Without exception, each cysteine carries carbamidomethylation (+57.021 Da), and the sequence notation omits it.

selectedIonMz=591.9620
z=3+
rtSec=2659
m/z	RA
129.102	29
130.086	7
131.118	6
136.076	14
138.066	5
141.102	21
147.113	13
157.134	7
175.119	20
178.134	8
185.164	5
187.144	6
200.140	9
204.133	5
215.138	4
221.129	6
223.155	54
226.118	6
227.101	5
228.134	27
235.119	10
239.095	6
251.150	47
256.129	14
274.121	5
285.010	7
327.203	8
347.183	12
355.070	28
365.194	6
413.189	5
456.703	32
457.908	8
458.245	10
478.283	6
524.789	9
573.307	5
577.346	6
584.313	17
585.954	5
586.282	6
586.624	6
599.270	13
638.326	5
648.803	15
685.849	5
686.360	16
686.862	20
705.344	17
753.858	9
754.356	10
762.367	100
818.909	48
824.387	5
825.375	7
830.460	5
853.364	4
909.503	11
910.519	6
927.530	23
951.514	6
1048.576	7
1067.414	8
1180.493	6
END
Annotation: 175.119 y1 +R, 456.703 y6++, 599.270 y9++ +LGD, 648.803 y10++ +V, 705.344 y11++ +L, 762.367 y12++ +N, 818.909 y13++ +L, 251.150 b2 +HL, 365.194 b3 +N, 478.283 b4 +L, 577.346 b5 +V, 1067.414 y8-NH3, 753.858 y12-NH3++, 347.183 b3-H2O, 223.155 a2, 585.954 precursor-H2O+++, 586.282 precursor-NH3+++, 200.140 internal-LN-CO, 228.134 internal-LN, 327.203 internal-NLV, 136.076 imm(Y), 754.356 y12-NH3++ M+1
Candidates, best first:
1) HLNLVLGDCEEYRR (0.99)
Modifications: only the fixed ones | Explained intensity: 55% | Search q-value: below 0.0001 | Protein match: Small nuclear ribonucleoprotein-associated protein (SmB, D7G689) | Location: 37-50 | Neutral mass: 1772.864 Da | Order not fixed by the main ion series: L6-D8, C9-R13

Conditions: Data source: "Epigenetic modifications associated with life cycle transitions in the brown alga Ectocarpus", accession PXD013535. Species of origin: Ectocarpus siliculosus. Recorded for this sample: strain: Ec32; material: histones from isolated nuclei; extract: acid-extracted histones, SDS-PAGE gel band, protease digest. Digested with trypsin. Mass spectrometer Q Exactive HF-X, fragmentation HCD.